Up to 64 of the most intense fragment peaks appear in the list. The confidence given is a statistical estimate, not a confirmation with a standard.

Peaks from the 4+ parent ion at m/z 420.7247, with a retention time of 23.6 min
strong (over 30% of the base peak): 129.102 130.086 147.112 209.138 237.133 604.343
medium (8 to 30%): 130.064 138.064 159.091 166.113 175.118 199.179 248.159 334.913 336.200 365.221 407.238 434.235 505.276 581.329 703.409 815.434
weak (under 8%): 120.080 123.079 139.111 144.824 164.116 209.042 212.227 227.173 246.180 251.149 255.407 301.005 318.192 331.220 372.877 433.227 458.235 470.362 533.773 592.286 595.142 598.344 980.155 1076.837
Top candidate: SKEGVLHNPHSFTVK
Assignment confidence: 90%
Monoisotopic mass: 1678.8791 Da
Backbone bonds with an ion: 5 of 14
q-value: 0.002
Taxon: Nitrospira moscoviensis
Observed mass: 1678.870 Da
Assigned peaks: 120.080 = imm F; 129.102 = y1-H2O; 130.086 = y1-NH3; 147.112 = y1; 246.180 = y2; 433.227 = b8++; 533.773 = y9++; 581.329 = y5; 815.434 = y7

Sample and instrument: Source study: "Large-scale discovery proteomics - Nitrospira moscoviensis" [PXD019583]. Material from Nitrospira moscoviensis was analysed. Conditions of this sample: run type: fraction series; strain: M-1; genome: NZ_CP011801.1; material: cells; medium: NOB mineral salts medium with nitrite; setting: membrane bioreactor, steady state; extract: soluble protein fraction, high pH reversed-phase fractionated; fraction: high pH fraction 6. Proteolysis: trypsin. These spectra were measured on Q Exactive.